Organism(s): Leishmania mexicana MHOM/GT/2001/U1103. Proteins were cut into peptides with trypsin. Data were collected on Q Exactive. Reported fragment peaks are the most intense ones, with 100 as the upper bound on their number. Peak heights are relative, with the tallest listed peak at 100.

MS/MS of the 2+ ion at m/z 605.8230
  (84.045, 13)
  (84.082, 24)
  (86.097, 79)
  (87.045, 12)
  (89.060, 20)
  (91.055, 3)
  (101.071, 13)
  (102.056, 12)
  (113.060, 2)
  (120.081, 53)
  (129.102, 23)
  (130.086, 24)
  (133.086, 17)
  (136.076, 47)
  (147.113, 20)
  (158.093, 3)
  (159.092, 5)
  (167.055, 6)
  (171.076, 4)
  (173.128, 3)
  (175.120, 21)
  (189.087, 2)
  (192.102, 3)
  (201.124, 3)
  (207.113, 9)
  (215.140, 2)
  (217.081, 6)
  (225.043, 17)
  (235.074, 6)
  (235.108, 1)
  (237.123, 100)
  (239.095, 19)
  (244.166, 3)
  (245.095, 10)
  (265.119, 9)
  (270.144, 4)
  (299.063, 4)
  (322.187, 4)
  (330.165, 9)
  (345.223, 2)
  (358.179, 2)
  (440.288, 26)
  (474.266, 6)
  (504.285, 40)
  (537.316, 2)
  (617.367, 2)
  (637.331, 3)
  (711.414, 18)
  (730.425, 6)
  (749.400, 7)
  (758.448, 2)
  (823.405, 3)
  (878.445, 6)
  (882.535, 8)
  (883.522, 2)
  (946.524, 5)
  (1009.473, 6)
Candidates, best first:
1. TYSELLPM[Oxidation]LK - 90%
Error: -0.1 ppm
Bonds covered: 4 of 9
Protein: EIF3-interacting protein-like protein (LMXM_36_0250, E9ASE2)
Location: 108-117
Precursor neutral mass: 1209.631 Da
Order not fixed by the main ion series: T1-Y2, S3-L5, P7-L9
Matched peaks:
84.045  immonium E-H2O
84.082  immonium K-NH3
86.097  immonium L/I
102.056  immonium E
129.102  y(1)-H2O
130.086  y(1)-NH3
136.076  immonium Y
147.113  y(1)
189.087  internal-SE-CO
217.081  internal-SE
237.123  a(2)
245.095  internal-PM[Oxidation]
265.119  b(2)
330.165  internal-SEL
358.179  internal-LPM[Oxidation]
440.288  y(4)-CH4SO
504.285  y(4)
617.367  y(5)
946.524  y(8)